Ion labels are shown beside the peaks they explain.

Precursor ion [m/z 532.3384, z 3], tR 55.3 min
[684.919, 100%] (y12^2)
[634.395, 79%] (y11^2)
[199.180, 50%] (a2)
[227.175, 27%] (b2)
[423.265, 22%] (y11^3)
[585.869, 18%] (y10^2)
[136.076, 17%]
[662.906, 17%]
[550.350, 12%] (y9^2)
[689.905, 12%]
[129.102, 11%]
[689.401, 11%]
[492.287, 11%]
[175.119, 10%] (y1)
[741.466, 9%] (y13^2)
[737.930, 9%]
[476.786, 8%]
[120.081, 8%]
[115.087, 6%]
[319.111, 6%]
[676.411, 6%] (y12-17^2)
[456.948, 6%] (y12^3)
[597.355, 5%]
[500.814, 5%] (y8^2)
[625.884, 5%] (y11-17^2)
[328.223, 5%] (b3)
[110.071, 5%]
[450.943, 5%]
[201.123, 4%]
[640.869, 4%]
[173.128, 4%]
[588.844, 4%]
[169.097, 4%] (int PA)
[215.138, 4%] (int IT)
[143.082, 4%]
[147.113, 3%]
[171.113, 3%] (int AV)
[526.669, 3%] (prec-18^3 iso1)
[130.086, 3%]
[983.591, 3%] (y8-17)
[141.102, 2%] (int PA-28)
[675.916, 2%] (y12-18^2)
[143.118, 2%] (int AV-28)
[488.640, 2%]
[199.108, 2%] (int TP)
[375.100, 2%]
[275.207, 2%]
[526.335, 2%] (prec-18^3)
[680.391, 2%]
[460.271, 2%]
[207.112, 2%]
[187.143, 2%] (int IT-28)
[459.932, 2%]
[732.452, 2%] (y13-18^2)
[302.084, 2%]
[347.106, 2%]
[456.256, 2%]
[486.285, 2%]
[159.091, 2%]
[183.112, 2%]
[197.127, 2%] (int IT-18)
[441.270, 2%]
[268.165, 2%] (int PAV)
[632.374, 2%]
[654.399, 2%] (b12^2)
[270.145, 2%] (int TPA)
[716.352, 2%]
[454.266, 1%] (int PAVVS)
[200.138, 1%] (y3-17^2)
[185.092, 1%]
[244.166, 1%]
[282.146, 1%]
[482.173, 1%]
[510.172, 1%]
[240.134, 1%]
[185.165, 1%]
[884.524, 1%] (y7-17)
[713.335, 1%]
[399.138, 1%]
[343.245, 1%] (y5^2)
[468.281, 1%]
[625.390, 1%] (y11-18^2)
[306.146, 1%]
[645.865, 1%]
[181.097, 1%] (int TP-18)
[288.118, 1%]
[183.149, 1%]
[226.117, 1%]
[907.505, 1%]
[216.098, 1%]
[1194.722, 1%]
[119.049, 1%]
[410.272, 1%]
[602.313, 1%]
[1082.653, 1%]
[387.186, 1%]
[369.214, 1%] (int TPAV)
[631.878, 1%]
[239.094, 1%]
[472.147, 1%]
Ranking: {"LITPAVVSERLKIR": 0.99}
Modified residues: none
Chemical formula: C72H131N21O19
Matched intensity: 65%
Bonds covered: 9 of 13
From protein: Small ribosomal subunit protein eS25 (Rps25, P62852)
Residues: 67-80
Protein's organism: Mus musculus
Order not shown by the fragments: V7-E9, R10-K12

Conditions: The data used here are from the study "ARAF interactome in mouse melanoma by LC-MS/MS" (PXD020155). Organism(s): Mus musculus. Conditions of this sample: strain: NRAS-mutated mouse melanoma cells; material: cultured melanoma cells; medium: HAM F-12 with 10% fetal bovine serum; extract: anti-ARAF immunoprecipitation, on-bead tryptic digest. Cleaved with trypsin. Acquisition: HCD on Q Exactive HF-X.